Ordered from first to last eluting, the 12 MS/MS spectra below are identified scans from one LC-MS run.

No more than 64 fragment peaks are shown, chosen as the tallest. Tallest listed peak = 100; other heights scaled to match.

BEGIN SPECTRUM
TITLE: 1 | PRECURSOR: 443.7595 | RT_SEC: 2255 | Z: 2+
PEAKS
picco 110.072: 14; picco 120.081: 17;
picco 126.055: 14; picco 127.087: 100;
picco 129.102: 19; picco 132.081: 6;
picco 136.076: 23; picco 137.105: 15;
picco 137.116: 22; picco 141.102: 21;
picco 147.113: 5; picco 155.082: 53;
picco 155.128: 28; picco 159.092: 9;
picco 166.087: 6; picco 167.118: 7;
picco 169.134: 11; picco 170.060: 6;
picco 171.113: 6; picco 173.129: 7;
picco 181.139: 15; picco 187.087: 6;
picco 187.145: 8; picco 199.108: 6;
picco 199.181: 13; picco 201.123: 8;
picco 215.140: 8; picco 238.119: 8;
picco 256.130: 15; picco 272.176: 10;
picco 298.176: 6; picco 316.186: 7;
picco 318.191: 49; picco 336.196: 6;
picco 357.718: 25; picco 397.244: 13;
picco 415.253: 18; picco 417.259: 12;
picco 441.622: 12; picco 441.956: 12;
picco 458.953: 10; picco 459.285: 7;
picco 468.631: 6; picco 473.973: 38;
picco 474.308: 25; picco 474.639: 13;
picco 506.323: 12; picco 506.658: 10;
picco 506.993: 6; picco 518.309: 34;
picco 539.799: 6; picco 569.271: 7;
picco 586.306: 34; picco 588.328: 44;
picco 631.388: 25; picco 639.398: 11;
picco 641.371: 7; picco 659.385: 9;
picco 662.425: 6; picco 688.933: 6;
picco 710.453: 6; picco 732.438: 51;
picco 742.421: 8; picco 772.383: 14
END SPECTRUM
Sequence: GPTLTVYK[Label:13C(6)15N(2)]
Certainty: 99%
Molecular formula: C35[13C]6H67N7[15N]2O12
Calculated mass: 885.5051 Da
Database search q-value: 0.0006
Precursor neutral mass: 885.504 Da
Peak annotations: a2+ 127.087, b2+ 155.082, y6+ 732.438, y2+ 318.191, y4+ 518.309, y1+ 155.128, y6-H2O++ 357.718, y5+ 631.388, imm. Y 136.076, y1-H2O+ 137.116, y7++ 415.253, b3+ 256.130, y3+ 417.259, internal TL-CO 187.145, internal TL 215.140, b3-H2O+ 238.119, internal TV 201.123, internal TLT 316.186, internal TV-CO 173.129, internal PT 199.108, internal PT-CO 171.113, internal TLT-H2O 298.176

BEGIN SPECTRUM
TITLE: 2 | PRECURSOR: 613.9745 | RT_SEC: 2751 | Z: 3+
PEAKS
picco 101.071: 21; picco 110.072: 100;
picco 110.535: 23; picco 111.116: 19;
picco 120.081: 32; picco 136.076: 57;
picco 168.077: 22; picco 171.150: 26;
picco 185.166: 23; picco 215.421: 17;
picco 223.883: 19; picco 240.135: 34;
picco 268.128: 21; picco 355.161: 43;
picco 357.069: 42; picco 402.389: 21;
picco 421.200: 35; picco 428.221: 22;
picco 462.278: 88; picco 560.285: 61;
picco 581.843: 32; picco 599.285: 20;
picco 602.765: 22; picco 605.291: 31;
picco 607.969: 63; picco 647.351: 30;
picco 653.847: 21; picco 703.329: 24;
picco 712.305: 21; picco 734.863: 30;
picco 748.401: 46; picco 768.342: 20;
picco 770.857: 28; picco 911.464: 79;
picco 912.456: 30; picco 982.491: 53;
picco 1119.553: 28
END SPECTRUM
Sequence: QGVSYSVHAYTGQPSPR[Label:13C(6)]
Certainty: 90%
Molecular formula: C74[13C]6H120N24O26
Calculated mass: 1838.9007 Da
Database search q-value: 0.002
Precursor neutral mass: 1838.902 Da
Peak annotations: imm. H 110.072, y4+ 462.278, y8+ 911.464, precursor-H2O+++ 607.969, y10++ 560.285, imm. Y 136.076, y9+ 982.491, y7+ 748.401, b4-NH3+ 355.161, b8-NH3++ 421.200, y6+ 647.351, y13++ 734.863, y10+ 1119.553, b7-H2O+ 703.329, b2-H2O+ 168.077, b3-NH3+ 268.128, a1+ 101.071

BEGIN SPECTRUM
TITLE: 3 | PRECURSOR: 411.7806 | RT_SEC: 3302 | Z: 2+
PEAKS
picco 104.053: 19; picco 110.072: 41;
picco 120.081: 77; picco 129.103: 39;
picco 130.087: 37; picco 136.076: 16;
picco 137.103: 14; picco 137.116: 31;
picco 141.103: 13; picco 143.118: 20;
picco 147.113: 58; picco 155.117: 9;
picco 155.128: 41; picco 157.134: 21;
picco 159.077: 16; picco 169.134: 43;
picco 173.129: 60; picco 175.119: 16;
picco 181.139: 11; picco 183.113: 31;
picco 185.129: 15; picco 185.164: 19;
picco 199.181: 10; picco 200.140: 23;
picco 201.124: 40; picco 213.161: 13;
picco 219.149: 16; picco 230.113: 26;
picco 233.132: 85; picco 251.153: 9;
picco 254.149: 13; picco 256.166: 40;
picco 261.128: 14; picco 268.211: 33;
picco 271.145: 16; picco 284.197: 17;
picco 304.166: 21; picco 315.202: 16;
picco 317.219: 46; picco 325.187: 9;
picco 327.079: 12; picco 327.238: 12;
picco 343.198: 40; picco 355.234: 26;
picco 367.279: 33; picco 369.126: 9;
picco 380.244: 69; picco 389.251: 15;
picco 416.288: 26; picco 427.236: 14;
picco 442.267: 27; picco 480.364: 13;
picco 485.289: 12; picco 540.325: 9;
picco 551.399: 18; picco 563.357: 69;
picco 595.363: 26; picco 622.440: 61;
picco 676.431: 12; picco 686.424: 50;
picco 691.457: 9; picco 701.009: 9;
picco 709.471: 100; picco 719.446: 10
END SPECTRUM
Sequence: LSAAIVLK[Label:13C(6)15N(2)]
Certainty: 99%
Molecular formula: C32[13C]6H71N7[15N]2O10
Calculated mass: 821.5466 Da
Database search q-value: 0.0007
Precursor neutral mass: 821.547 Da
Peak annotations: y7+ 709.471, y6+ 622.440, a2+ 173.129, y1+ 155.128, internal AAI 256.166, b4+ 343.198, b2+ 201.124, y2+ 268.211, y3+ 367.279, y1-H2O+ 137.116, b2-H2O+ 183.113, internal SAA 230.113, internal AAIV 355.234, y5+ 551.399, internal AIV 284.197, a4+ 315.202, y4+ 480.364, b3-H2O+ 254.149, y7-H2O+ 691.457, b4-H2O+ 325.187

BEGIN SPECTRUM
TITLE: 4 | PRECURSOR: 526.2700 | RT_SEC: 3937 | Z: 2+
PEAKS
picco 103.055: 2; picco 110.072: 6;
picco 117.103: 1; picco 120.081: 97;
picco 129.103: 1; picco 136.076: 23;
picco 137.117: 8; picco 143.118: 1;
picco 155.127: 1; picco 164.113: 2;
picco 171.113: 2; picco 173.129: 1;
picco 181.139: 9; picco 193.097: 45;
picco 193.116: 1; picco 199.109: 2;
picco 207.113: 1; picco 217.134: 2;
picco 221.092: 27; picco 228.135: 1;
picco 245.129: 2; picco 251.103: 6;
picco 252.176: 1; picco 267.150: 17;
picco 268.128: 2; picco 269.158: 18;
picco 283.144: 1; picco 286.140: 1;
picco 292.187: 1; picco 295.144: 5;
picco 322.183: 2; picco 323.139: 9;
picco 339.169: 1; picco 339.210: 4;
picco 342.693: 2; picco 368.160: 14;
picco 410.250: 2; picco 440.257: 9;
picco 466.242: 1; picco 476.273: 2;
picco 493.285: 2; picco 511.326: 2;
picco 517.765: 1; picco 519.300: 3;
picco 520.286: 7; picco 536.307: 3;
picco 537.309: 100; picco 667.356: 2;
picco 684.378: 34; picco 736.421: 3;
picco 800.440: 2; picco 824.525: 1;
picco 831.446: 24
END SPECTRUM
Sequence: GYFFPTSAR[Label:13C(6)]
Certainty: 99%
Molecular formula: C44[13C]6H68N12O13
Calculated mass: 1050.5230 Da
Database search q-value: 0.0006
Precursor neutral mass: 1050.525 Da
Peak annotations: y5+ 537.309, imm. F 120.081, a2+ 193.097, y6+ 684.378, b2+ 221.092, y7+ 831.446, imm. Y 136.076, y5++ 269.158, internal FF-CO 267.150, b3+ 368.160, y1+ 181.139, y4+ 440.257, y5-NH3+ 520.286, internal FF 295.144, y3+ 339.210, y5-H2O+ 519.300, y6++ 342.693, internal PT-CO 171.113, internal PT 199.109, y1-NH3+ 164.113, internal FP-CO 217.134, internal PTS-H2O 268.128, y3-NH3+ 322.183, y6-NH3+ 667.356, internal FP 245.129, internal PTS 286.140, y2+ 252.176

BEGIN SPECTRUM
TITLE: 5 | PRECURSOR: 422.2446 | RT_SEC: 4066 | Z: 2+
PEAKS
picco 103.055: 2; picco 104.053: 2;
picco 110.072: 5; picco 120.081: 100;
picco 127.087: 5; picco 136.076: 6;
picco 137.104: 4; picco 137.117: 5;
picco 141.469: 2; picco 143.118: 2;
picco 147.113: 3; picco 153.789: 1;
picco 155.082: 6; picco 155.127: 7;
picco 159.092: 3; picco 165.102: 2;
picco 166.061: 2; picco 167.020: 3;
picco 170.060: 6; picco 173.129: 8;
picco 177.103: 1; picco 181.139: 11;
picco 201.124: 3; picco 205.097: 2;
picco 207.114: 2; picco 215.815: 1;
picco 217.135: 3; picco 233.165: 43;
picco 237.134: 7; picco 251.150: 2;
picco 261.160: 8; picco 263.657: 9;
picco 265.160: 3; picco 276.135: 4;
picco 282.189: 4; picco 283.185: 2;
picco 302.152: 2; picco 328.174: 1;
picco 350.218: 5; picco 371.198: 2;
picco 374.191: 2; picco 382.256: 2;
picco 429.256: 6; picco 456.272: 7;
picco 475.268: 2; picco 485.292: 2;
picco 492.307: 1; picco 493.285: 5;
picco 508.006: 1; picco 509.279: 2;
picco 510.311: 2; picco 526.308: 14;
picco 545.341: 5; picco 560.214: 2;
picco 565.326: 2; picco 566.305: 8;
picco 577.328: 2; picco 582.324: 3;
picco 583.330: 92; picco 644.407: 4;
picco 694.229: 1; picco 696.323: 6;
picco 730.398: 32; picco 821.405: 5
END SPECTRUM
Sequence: LFGPFTR[Label:13C(6)]
Certainty: 99%
Molecular formula: C35[13C]6H60N10O9
Calculated mass: 842.4746 Da
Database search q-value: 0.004
Precursor neutral mass: 842.475 Da
Peak annotations: imm. F 120.081, y5+ 583.330, a2+ 233.165, y6+ 730.398, y4+ 526.308, y1+ 181.139, y4++ 263.657, y5-NH3+ 566.305, b2+ 261.160, y3+ 429.256, internal GP 155.082, internal GP-CO 127.087, y2+ 282.189, y2-NH3+ 265.160, y4-NH3+ 509.279, internal FG 205.097, internal FGP 302.152, internal FG-CO 177.103

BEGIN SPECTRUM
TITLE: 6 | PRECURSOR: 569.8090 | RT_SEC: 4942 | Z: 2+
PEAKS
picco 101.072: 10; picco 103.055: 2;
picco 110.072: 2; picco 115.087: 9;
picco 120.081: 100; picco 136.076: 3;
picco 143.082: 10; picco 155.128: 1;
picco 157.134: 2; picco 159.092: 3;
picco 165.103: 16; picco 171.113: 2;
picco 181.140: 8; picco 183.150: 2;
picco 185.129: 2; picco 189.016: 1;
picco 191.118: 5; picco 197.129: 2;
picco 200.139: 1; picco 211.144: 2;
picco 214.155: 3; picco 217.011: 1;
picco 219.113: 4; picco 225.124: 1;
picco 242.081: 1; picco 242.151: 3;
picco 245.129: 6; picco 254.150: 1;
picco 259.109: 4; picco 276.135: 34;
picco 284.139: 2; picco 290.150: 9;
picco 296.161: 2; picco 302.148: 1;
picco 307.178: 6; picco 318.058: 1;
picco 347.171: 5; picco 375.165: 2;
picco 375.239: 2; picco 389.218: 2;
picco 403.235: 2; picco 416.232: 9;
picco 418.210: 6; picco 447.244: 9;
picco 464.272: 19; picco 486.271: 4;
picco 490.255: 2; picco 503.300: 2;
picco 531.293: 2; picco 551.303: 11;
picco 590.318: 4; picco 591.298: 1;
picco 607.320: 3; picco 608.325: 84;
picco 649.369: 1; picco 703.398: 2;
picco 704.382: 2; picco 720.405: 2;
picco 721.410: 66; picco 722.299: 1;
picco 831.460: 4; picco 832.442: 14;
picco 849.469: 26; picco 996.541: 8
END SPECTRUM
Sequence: AAFQLGSPWR[Label:13C(6)]
Certainty: 99%
Molecular formula: C47[13C]6H77N15O13
Calculated mass: 1137.6027 Da
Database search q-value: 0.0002
Precursor neutral mass: 1137.603 Da
Peak annotations: imm. F 120.081, y5+ 608.325, y6+ 721.410, internal FQ 276.135, y7+ 849.469, y3+ 464.272, y7-NH3+ 832.442, y4+ 551.303, b2+ 143.082, imm. Q 101.072, a2+ 115.087, y7-H2O++ 416.232, b3+ 290.150, y3-NH3+ 447.244, y1+ 181.140, y8+ 996.541, b4+ 418.210, internal AFQ 347.171, internal AF-CO 191.118, y5-H2O+ 590.318, y7-H2O+ 831.460, internal AF 219.113, internal QL 242.151, internal QL-CO 214.155, imm. W 159.092, internal FQL 389.218, internal PW 284.139, y6-NH3+ 704.382, a5+ 503.300, y6-H2O+ 703.398, internal LG 171.113, y8-NH3++ 490.255, b5+ 531.293, y5-NH3+ 591.298

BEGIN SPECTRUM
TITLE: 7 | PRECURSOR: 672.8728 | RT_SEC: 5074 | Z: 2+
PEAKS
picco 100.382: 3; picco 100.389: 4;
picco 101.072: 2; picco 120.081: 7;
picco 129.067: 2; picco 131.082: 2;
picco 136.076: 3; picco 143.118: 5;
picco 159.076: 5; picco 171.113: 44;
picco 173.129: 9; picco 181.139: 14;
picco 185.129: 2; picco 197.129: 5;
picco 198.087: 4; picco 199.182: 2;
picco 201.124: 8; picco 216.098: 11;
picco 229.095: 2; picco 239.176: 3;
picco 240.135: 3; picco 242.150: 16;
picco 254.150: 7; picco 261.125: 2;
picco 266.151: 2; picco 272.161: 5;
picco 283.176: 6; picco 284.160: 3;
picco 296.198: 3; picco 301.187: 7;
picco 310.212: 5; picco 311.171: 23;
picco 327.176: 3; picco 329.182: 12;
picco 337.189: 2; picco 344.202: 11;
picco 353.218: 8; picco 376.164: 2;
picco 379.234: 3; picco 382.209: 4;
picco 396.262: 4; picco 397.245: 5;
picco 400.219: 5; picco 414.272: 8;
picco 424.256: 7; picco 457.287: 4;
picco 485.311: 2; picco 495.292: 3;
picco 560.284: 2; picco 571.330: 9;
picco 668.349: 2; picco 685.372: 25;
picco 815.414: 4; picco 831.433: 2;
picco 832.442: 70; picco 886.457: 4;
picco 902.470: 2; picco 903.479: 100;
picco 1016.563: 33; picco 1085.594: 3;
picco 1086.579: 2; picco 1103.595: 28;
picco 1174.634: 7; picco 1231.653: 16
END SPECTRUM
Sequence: LGASLAFNNIYR[Label:13C(6)]
Certainty: 99%
Molecular formula: C55[13C]6H95N17O17
Calculated mass: 1343.7293 Da
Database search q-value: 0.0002
Precursor neutral mass: 1343.731 Da
Peak annotations: y7+ 903.479, y6+ 832.442, b2+ 171.113, y8+ 1016.563, y9+ 1103.595, y5+ 685.372, b4-H2O+ 311.171, y11+ 1231.653, b3+ 242.150, y1+ 181.139, b4+ 329.182, y2+ 344.202, internal GAS 216.098, internal SL-CO 173.129, y4+ 571.330, internal SL 201.124, y10+ 1174.634, imm. F 120.081, internal ASL-H2O 254.150, a4+ 301.187, b5-H2O+ 424.256, a2+ 143.118, internal ASL 272.161, internal AS 159.076, internal GAS-H2O 198.087, y3+ 457.287, y7-NH3+ 886.457, y6-NH3+ 815.414, imm. Y 136.076, y9-H2O+ 1085.594, b6-H2O+ 495.292, y2-NH3+ 327.176, internal AS-CO 131.082, internal LA 185.129, internal FNN 376.164, internal NN 229.095, y5-NH3+ 668.349, internal GA 129.067, internal GA-CO 101.072

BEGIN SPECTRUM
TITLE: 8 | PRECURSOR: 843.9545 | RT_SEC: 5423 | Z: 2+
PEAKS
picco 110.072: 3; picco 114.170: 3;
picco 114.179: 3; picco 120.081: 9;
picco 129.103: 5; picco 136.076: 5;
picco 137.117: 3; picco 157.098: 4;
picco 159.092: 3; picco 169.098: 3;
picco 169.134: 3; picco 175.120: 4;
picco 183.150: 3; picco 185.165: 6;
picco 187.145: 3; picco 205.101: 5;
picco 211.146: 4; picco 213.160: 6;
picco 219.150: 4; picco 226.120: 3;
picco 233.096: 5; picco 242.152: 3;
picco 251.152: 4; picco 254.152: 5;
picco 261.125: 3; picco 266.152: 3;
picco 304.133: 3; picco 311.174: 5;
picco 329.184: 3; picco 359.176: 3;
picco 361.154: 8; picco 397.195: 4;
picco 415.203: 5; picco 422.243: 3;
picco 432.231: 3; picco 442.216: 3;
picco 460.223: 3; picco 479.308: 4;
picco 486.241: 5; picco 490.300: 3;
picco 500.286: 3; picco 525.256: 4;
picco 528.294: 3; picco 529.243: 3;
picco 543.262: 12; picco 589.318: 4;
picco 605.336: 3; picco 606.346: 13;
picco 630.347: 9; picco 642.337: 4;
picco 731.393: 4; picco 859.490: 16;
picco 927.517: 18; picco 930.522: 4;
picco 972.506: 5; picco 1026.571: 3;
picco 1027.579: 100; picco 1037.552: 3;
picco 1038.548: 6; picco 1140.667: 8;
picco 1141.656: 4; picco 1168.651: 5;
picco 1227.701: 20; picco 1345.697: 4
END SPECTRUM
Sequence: TMAGVSLPAPGVPAWAR[Label:13C(6)]
Certainty: 90%
Molecular formula: C70[13C]6H121N21O20S
Calculated mass: 1685.9019 Da
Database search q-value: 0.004
Precursor neutral mass: 1685.894 Da
Peak annotations: y10+ 1027.579, y12+ 1227.701, y8+ 859.490, y5+ 606.346, y11+ 1140.667, b4+ 361.154, internal PGV 254.152, internal GV-CO 129.103, b2+ 233.096, a2+ 205.101, y9+ 930.522, internal LP 211.146, internal GV 157.098, y5-NH3+ 589.318, b5+ 460.223, internal LP-CO 183.150, b5-H2O+ 442.216, a5+ 432.231, internal APG 226.120, internal PAPGV 422.243, b6-H2O+ 529.243, internal PAP 266.152, internal MAGV 359.176, b3+ 304.133, internal PA 169.098, imm. W 159.092

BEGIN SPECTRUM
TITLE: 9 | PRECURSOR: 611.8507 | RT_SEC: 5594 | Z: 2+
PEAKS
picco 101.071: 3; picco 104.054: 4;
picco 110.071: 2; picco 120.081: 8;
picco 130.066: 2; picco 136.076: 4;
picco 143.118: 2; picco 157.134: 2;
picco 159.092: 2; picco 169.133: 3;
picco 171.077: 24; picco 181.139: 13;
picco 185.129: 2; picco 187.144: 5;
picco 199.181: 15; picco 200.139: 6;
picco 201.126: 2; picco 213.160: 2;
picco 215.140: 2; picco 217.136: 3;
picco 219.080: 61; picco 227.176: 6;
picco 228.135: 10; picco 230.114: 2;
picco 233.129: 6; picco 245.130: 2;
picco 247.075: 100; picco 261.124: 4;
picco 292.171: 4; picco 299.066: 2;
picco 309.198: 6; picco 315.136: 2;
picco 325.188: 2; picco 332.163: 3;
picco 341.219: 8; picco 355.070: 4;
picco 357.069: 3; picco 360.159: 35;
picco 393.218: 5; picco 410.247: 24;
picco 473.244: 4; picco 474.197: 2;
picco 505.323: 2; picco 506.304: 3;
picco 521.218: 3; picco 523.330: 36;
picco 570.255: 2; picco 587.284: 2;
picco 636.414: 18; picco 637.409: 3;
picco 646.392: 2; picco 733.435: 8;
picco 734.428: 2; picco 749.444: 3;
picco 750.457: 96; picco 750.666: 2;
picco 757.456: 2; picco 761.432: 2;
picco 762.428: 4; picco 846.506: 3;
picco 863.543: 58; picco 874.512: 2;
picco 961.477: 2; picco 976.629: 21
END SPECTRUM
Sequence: DMLINILTQR[Label:13C(6)]
Certainty: 99%
Molecular formula: C46[13C]6H93N15O16S
Calculated mass: 1221.6847 Da
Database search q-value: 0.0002
Precursor neutral mass: 1221.687 Da
Peak annotations: b2+ 247.075, y6+ 750.457, a2+ 219.080, y7+ 863.543, y4+ 523.330, b3+ 360.159, y3+ 410.247, y8+ 976.629, y5+ 636.414, internal LI-CO 199.181, y1+ 181.139, internal IN 228.135, internal LIN 341.219, y6-NH3+ 733.435, internal IN-CO 200.139, y2+ 309.198, internal LI 227.176, y3-NH3+ 393.218, internal LT-CO 187.144, y2-NH3+ 292.171, b4+ 473.244, imm. M 104.054, a3+ 332.163, y4-NH3+ 506.304, internal ML-CO 217.136, imm. Q 101.071, b5-NH3+ 570.255, internal TQ 230.114, internal LT 215.140, internal ML 245.130, y4-H2O+ 505.323, b5+ 587.284

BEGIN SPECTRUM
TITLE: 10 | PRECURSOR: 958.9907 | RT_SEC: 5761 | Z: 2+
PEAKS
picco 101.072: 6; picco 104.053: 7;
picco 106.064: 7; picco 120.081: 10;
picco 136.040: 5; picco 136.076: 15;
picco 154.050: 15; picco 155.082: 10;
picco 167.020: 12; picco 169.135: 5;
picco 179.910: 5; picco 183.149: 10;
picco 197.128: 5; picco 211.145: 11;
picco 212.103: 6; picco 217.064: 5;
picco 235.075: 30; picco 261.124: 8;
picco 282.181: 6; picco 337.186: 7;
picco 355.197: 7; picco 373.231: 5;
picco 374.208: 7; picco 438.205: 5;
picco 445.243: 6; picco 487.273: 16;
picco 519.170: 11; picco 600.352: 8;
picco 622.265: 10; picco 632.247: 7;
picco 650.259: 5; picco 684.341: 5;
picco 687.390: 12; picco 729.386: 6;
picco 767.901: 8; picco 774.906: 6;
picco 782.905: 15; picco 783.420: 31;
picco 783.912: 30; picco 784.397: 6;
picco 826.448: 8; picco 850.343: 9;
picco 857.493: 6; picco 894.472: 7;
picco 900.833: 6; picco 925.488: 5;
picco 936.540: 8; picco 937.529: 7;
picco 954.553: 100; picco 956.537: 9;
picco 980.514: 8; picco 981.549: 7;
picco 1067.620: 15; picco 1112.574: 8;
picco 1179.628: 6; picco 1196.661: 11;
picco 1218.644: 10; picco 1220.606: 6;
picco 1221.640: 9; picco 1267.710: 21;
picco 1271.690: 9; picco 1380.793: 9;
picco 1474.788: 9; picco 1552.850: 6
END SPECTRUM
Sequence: SM[Oxidation]MGGGLAEIPGLSINFAK[Label:13C(6)15N(2)]
Certainty: 98%
Molecular formula: C77[13C]6H137N19[15N]2O26S2
Calculated mass: 1915.9627 Da
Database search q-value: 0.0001
Precursor neutral mass: 1915.967 Da
Peak annotations: y9+ 954.553, b2+ 235.075, y12+ 1267.710, y4+ 487.273, y10+ 1067.620, y6+ 687.390, y11+ 1196.661, internal IP 211.145, b6-H2O+ 519.170, internal IP-CO 183.149, a7+ 622.265, imm. F 120.081, internal PG 155.082, b9+ 850.343, y13+ 1380.793, y5+ 600.352, y9-H2O+ 936.540, y9-NH3+ 937.529, imm. M 104.053, internal PGLS 355.197, b7-H2O+ 632.247, y8+ 857.493, y11-NH3+ 1179.628, b7+ 650.259, y3+ 373.231, b2-H2O+ 217.064

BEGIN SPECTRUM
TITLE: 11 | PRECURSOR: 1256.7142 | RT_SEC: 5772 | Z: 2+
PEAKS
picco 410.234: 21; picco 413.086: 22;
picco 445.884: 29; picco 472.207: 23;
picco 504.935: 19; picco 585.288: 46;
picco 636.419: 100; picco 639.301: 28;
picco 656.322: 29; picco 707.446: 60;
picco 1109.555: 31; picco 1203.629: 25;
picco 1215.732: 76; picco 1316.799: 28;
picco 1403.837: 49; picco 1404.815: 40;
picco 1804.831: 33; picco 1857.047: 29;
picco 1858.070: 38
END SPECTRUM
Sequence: DLENLAGPVSLSTPAQLVAPSVVVK[Label:13C(6)15N(2)]
Certainty: 90%
Molecular formula: C106[13C]6H190N26[15N]2O36
Calculated mass: 2511.4040 Da
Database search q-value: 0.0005
Precursor neutral mass: 2511.414 Da
Peak annotations: y6+ 636.419, y12+ 1215.732, y7+ 707.446, y14+ 1403.837, b5+ 585.288, b6+ 656.322, y13+ 1316.799, b6-NH3+ 639.301, b4+ 472.207

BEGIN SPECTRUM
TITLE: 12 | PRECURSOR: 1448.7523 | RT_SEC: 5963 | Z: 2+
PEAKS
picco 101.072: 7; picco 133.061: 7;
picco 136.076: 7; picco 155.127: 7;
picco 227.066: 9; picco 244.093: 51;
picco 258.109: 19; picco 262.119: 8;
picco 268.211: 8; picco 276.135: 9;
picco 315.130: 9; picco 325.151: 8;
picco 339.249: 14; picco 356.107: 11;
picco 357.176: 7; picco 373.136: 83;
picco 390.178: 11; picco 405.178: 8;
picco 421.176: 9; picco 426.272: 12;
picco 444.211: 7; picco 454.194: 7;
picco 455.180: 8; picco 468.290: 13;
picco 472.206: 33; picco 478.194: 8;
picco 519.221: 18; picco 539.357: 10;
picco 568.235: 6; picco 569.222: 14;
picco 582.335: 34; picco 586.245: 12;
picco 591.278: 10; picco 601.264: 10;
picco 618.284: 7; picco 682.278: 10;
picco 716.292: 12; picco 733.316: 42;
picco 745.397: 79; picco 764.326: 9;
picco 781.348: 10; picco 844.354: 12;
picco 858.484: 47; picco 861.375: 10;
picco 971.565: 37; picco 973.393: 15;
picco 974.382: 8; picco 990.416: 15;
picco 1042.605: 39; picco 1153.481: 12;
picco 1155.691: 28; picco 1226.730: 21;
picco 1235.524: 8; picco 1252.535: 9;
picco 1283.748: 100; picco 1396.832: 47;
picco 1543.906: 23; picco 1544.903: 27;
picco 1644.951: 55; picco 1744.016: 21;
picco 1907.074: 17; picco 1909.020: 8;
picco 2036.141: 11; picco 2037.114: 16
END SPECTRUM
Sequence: DQEVNFQEYVTFLGALALIYNEALK[Label:13C(6)15N(2)]
Certainty: 99%
Molecular formula: C128[13C]6H202N28[15N]2O41
Calculated mass: 2895.4786 Da
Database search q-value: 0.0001
Precursor neutral mass: 2895.490 Da
Peak annotations: y12+ 1283.748, b3+ 373.136, y6+ 745.397, y15+ 1644.951, b2+ 244.093, y7+ 858.484, y13+ 1396.832, b6+ 733.316, y9+ 1042.605, y8+ 971.565, y5+ 582.335, b4+ 472.206, y10+ 1155.691, y14+ 13C 1544.903, y14+ 1543.906, y11+ 1226.730, y16+ 1744.016, internal QE 258.109, internal NFQE 519.221, y17+ 1907.074, b8-NH3+ 973.393, b8+ 990.416, b5-NH3+ 569.222, y3+ 339.249, y4+ 468.290, b9+ 1153.481, b6-NH3+ 716.292, b7-NH3+ 844.354, b5+ 586.245, y18+ 2036.141, internal NFQ 390.178, b3-NH3+ 356.107, b7+ 861.375, internal QEY 421.176, internal NEA 315.130, b2-NH3+ 227.066, internal FQ 276.135, internal FQE 405.178, b10-NH3+ 1235.524, y2+ 268.211, internal NF 262.119, b4-NH3+ 455.180, internal YNEA 478.194, imm. Q 101.072, y1+ 155.127, b4-H2O+ 454.194, internal QEV 357.176, imm. Y 136.076, a4+ 444.211, b5-H2O+ 568.235

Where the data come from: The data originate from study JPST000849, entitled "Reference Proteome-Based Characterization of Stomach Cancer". The origin of the sample is Homo sapiens. Gastric cancer cell lysates mixed with a heavy SILAC-labelled reference proteome, digested, peptides fractionated, and fractions analysed by LC-MS/MS on a Q Exactive. Recorded for this sample: strain: SNU-1; material: cells; health: stomach cancer; fraction: fraction 7. Digest: trypsin. Instrument: Q Exactive (fragmentation by HCD).